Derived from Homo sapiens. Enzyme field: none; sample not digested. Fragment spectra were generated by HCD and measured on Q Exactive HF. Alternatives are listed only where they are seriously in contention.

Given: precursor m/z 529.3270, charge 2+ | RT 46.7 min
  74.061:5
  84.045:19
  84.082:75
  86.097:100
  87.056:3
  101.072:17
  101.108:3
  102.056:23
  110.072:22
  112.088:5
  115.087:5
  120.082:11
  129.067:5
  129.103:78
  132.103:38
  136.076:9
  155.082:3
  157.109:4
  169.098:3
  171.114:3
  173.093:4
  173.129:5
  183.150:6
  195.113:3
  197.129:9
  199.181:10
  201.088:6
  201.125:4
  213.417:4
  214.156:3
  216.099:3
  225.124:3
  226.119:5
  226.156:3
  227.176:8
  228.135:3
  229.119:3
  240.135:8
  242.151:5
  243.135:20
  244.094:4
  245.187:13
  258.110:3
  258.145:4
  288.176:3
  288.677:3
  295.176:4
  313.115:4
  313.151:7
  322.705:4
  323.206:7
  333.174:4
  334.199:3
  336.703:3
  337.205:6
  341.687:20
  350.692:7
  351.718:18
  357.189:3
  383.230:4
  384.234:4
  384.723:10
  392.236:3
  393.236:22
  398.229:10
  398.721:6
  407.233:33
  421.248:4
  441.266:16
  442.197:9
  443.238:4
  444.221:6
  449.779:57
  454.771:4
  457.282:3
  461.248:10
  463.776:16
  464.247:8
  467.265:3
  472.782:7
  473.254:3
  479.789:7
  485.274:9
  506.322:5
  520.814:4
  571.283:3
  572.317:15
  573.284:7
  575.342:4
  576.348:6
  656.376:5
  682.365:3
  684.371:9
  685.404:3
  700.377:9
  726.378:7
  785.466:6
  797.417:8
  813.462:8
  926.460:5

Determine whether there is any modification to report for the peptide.
No modifications to list.

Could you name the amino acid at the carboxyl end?
Leucine or isoleucine, symbol L/I.

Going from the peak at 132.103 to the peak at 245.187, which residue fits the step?
Between the peaks lies a gap of 113.084, matching leucine or isoleucine (L/I), for which the residue mass is 113.084.

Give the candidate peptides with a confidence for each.
REASKQLLL - 99%

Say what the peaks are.
imm. E-H2O 84.045; imm. K-NH3 84.082; imm. L/I 86.097; imm. Q 101.072; imm. K 101.108; imm. E 102.056; imm. R-NH3 112.088; y1 132.103; y2-H2O 227.176; y2 245.187; b6-H2O++ 341.687; b6++ 350.692; b3 357.189; b7-H2O++ 398.229; b7-NH3++ 398.721; b7++ 407.233; b4 444.221; b8-H2O++ 454.771; int SKQL 457.282; b8++ 463.776; parent-NH3++ 520.814; b5 572.317; b6-H2O 682.365; b6 700.377; a7 785.466; b7 813.462
Likely co-fragmented peptide: KEQVPSGAEL [z=2] - b2 258.145; b4 485.274; b7 726.378; b8 797.417; b9 926.460